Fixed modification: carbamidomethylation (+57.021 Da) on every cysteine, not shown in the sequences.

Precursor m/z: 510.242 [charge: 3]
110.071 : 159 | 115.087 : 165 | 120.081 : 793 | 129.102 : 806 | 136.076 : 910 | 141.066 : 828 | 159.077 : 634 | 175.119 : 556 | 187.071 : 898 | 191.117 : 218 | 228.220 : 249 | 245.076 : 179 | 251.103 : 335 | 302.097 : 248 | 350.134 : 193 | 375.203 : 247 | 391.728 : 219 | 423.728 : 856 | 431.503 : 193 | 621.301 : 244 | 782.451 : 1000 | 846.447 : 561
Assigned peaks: 175.12: y1 +R, 621.30: y5, 375.20: y6^2 +K, 846.45: y7 +P, 423.73: y7^2, 187.07: b2 +AD, 302.10: b3 +D, 782.45: y7-CH4SO, 391.73: y7-CH4SO^2, 159.08: a2, 350.13: int(DYA), 120.08: immonium F, 136.08: immonium Y
Putative peptide: ADDYAFPKGELM[Oxidation]R
Conf.: confident, 99%
PTMs: oxidation on M12
Calculated mass: 1527.7028 Da
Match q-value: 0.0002
Source protein: Enoyl-[acyl-carrier-protein] reductase [NADH] (fabI, A0A0H3CEH0)
Protein's organism: Caulobacter vibrioides

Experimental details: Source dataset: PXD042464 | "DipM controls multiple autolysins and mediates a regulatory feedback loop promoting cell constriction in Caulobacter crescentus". Sample origin: Caulobacter vibrioides. Conditions of this sample: strain: NA1000 derivative; material: cells; extract: anti-FLAG co-immunoprecipitation after formaldehyde crosslinking. For digestion, trypsin was used. Instrument: Q Exactive Plus; fragmentation: HCD.